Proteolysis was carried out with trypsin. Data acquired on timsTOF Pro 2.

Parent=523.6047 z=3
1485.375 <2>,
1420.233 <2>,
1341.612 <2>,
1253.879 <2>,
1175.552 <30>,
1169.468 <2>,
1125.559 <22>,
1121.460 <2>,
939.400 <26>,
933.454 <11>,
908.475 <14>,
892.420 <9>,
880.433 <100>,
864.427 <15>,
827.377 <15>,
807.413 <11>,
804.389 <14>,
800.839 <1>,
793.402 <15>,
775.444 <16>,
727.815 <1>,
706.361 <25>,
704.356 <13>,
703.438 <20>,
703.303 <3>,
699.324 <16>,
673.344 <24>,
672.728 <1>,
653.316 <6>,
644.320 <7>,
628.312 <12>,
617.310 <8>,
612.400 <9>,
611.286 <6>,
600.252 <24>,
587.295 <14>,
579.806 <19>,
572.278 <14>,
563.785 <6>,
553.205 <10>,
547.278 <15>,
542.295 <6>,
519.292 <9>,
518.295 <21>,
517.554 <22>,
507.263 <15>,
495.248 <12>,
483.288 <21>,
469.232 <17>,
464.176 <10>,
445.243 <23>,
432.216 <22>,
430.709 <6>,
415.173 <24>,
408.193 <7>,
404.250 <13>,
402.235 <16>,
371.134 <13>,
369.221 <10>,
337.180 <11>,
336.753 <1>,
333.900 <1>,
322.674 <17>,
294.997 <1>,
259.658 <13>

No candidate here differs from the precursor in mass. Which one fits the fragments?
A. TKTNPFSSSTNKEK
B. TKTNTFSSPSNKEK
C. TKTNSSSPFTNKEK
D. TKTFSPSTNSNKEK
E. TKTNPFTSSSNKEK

A: TKTNPFSSSTNKEK.

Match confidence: 99%
Peak identities: 404.250 y3, 518.295 y4, 706.361 y6, 793.402 y7, 880.433 y8, 445.243 b4, 542.295 b5, 432.216 b8²⁺, 611.286 y11-NH3²⁺